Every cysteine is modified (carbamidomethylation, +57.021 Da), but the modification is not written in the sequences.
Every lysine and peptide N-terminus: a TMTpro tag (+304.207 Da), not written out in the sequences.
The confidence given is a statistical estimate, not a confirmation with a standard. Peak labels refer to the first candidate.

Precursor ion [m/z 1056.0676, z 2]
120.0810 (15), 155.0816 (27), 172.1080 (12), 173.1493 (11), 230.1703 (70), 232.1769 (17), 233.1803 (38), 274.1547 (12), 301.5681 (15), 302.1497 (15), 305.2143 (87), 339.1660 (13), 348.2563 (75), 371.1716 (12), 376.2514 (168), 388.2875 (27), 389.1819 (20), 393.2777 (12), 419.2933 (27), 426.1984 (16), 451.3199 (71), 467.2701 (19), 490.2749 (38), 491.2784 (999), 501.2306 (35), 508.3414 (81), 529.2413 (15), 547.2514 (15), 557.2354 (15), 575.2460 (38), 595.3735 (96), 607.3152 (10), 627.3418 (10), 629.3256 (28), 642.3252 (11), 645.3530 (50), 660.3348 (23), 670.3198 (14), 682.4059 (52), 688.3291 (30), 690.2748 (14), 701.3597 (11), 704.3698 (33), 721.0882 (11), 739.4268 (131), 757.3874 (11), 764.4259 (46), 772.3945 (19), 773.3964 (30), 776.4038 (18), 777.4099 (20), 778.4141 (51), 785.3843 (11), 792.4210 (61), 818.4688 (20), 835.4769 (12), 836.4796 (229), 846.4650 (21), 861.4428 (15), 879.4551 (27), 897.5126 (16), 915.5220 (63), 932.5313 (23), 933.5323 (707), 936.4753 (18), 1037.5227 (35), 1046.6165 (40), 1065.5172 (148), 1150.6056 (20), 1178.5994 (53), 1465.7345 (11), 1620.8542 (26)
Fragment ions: 451.3199 y1 +K, 508.3414 y2 +G, 595.3735 y3 +S, 682.4059 y4 +S, 739.4268 y5 +G, 836.4796 y6 +P, 933.5323 y7 +P, 1046.6165 y8 +L, 1620.8542 y14, 376.2514 b1 +A, 491.2784 b2 +D, 645.3530 b4 +PG, 792.4210 b5 +F, 879.4551 b6 +S, 936.4753 b7 +G, 1065.5172 b8 +E, 1178.5994 b9 +L, 818.4688 y6-H2O, 915.5220 y7-H2O, 627.3418 b4-H2O, 861.4428 b6-H2O, 348.2563 a1, 764.4259 a5, 1037.5227 a8, 1150.6056 a9, 155.0816 int PG, 302.1497 int PGF, 339.1660 int PPGS, 389.1819 int PGFS, 426.1984 int PPGSS, 575.2460 int PGFSGE, 120.0810 F immonium, 305.2143 whole tag
Candidate peptides:
* ADPGFSGELPPGSSGK, 99%
Modifications: only the fixed ones
Share of listed intensity explained: 81%
Bond coverage: 14 of 15
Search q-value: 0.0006
Source protein: G protein-regulated inducer of neurite outgrowth 1 (Gprin1, A0A8I6AJM0)
Residues: 233-248
Organism: Rattus norvegicus

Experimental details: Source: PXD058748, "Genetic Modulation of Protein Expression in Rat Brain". The material is from Rattus norvegicus. Proteins were cut into peptides with trypsin. Tandem mass spectra were obtained on Orbitrap Fusion by means of HCD fragmentation.